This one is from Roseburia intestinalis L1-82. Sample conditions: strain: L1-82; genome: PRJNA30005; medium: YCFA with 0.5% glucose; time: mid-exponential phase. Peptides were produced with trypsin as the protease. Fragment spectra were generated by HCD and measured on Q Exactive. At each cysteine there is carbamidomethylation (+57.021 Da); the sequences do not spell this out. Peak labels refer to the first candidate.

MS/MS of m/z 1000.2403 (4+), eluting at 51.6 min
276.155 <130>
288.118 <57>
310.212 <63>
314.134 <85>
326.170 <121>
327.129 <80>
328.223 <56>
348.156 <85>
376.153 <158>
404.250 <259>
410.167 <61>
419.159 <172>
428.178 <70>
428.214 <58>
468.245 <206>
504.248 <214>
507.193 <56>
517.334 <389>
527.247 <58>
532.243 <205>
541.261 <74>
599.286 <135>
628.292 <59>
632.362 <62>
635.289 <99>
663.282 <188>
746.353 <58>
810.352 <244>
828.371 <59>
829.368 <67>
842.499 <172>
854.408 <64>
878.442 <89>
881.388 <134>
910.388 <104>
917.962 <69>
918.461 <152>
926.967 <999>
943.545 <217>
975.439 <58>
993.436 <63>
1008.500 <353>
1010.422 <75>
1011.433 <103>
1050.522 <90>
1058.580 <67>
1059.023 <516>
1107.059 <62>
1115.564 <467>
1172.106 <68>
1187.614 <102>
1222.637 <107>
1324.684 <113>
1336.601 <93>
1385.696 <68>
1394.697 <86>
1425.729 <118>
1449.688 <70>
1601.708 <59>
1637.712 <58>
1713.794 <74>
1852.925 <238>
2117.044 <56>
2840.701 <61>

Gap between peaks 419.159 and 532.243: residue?
The observed gap, 113.084, agrees with the residue mass of leucine or isoleucine (L/I), 113.084.

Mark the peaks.
276.155: y2; 288.118: int. AES; 310.212: int. TLI-H2O; 314.134: int. DTP; 326.170: int. PLD; 328.223: int. TLI; 348.156: int. FAE; 376.153: int. DM[Oxidation]I; 404.250: y3; 419.159: b4; 428.214: int. PTTQ; 468.245: b5-CH4SO; 504.248: a5; 507.193: int. DM[Oxidation]IM; 517.334: y4; 532.243: b5; 599.286: b6-CH4SO; 632.362: y5; 635.289: a6; 663.282: b6; 746.353: b7-CH4SO; 810.352: b7; 842.499: y7; 878.442: y15++; 881.388: b8; 917.962: y16-H2O++; 918.461: y16-NH3++; 926.967: y16++; 943.545: y8; 1008.500: y17++; 1058.580: y9; 1059.023: y18++; 1107.059: y19-NH3++; 1115.564: y19++; 1172.106: y20++; 1187.614: y10; 1222.637: y21++; 1324.684: y11; 1385.696: y25-H2O++; 1394.697: y25++; 1425.729: y12; 1637.712: b16-H2O; 1852.925: y16; 2117.044: y18

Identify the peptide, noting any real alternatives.
GVDM[Oxidation]IMFAESLGGTETLITYPTTQTHEDTPLDIKEK
P(correct): 0.99
Not ruled out: -

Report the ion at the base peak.
Assignment for m/z 926.967: y16++, i.e. the last 16 residues (PTTQTHEDTPLDIKEK), charge 2+.